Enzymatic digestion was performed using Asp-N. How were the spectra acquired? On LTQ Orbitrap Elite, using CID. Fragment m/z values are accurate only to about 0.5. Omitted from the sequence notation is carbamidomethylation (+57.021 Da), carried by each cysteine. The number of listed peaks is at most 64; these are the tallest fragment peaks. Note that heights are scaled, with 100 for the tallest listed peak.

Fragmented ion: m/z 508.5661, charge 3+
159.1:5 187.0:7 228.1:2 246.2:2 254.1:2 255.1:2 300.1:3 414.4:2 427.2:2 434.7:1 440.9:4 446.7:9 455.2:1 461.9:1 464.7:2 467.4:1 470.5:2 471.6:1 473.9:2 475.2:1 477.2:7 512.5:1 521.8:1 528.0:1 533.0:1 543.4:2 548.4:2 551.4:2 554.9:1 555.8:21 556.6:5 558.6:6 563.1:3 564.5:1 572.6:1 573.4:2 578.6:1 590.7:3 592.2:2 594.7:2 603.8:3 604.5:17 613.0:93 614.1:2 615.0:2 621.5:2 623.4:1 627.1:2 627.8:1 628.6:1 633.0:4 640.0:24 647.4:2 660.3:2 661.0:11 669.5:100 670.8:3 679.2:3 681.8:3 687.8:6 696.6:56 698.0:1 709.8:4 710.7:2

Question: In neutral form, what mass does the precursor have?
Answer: The m/z less the proton mass (1.00728), all multiplied by 3, is 1522.676 Da.

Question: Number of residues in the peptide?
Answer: The peptide is 13 residues long.

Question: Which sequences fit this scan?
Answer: DALNSAMEEEMKR
Confidence: near certain, 99%

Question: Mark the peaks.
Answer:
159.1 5 a2+
187.0 7 b2+
228.1 2 none
246.2 2 none
254.1 2 none
255.1 2 none
300.1 3 b3+
414.4 2 none
427.2 2 none
434.7 1 none
440.9 4 none
446.7 9 y11+++
455.2 1 none
461.9 1 none
464.7 2 none
467.4 1 none
470.5 2 none
471.6 1 none
473.9 2 none
475.2 1 none
477.2 7 none
512.5 1 none
521.8 1 none
528.0 1 none
533.0 1 none
543.4 2 none
548.4 2 none
551.4 2 none
554.9 1 none
555.8 21 y9++
556.6 5 none
558.6 6 none
563.1 3 y4+
564.5 1 none
572.6 1 none
573.4 2 none
578.6 1 none
590.7 3 none
592.2 2 none
594.7 2 none
603.8 3 none
604.5 17 none
613.0 93 y10++
614.1 2 none
615.0 2 none
621.5 2 none
623.4 1 none
627.1 2 none
627.8 1 none
628.6 1 none
633.0 4 none
640.0 24 none
647.4 2 none
660.3 2 none
661.0 11 none
669.5 100 y11++
670.8 3 none
679.2 3 none
681.8 3 none
687.8 6 none
696.6 56 none
698.0 1 none
709.8 4 none
710.7 2 none

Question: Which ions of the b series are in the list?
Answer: b2 and b3.

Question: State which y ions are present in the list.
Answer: y4, y9, y10 and y11.

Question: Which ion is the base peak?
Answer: m/z 669.5 = y11++; the last 11 residues (LNSAMEEEMKR), charge 2+.